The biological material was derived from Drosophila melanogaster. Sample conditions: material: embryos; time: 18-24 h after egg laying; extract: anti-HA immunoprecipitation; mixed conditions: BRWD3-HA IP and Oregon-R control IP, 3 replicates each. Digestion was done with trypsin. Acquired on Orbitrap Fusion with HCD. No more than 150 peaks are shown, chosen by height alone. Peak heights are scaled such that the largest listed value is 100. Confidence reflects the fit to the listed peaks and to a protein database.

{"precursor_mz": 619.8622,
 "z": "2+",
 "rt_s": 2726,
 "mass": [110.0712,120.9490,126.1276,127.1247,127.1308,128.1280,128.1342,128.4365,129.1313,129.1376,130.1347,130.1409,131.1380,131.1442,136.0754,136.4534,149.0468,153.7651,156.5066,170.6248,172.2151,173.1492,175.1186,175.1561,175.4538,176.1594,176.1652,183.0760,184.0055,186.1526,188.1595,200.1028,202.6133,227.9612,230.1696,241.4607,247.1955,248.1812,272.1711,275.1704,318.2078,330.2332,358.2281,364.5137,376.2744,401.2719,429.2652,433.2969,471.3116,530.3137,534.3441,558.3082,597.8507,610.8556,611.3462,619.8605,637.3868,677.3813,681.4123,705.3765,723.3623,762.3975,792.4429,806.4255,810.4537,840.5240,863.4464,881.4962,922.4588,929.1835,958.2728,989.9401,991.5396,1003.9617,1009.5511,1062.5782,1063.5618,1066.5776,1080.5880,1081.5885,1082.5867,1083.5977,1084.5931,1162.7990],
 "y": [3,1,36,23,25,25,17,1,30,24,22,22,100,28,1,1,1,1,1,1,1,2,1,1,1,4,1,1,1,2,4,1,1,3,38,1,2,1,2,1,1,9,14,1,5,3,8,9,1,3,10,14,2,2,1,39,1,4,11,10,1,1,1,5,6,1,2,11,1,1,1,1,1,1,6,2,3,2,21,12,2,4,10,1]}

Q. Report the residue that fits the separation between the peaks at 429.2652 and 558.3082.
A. Gap of 129.0430 observed, consistent with residue mass 129.0426 for glutamate (E).

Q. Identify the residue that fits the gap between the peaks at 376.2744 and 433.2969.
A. For a gap of 57.0225, the match is glycine (G), with residue mass 57.0215.

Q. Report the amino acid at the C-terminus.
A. Residue: lysine (K).

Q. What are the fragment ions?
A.
mz,ion
376.2744,y1
433.2969,y2
534.3441,y3
681.4123,y4
810.4537,y5
881.4962,y6
358.2281,b1
429.2652,b2
558.3082,b3
705.3765,b4
806.4255,b5
863.4464,b6
792.4429,y5-H2O
330.2332,a1
401.2719,a2
530.3137,a3
677.3813,a4
610.8556,precursor-H2O^2+
611.3462,precursor-NH3^2+
619.8605,precursor^2+
230.1696,whole tag
126.1276,reporter ion
127.1247,reporter ion
127.1308,reporter ion
128.1280,reporter ion
128.1342,reporter ion
129.1313,reporter ion
129.1376,reporter ion
130.1347,reporter ion
130.1409,reporter ion
131.1380,reporter ion
131.1442,reporter ion

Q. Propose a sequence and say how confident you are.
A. [TMT6plex]-QAEFTGK[TMT6plex]
Estimated probability: 99%

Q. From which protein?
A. Serine/threonine-protein phosphatase Pgam5, mitochondrial (Pgam5, O46084), residues 116 to 122.

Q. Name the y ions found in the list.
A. y1, y2, y3, y4, y5 and y6.

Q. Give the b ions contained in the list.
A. b1, b2, b3, b4, b5 and b6.

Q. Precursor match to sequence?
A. Calculated m/z: 619.8609; error: +2.1 ppm.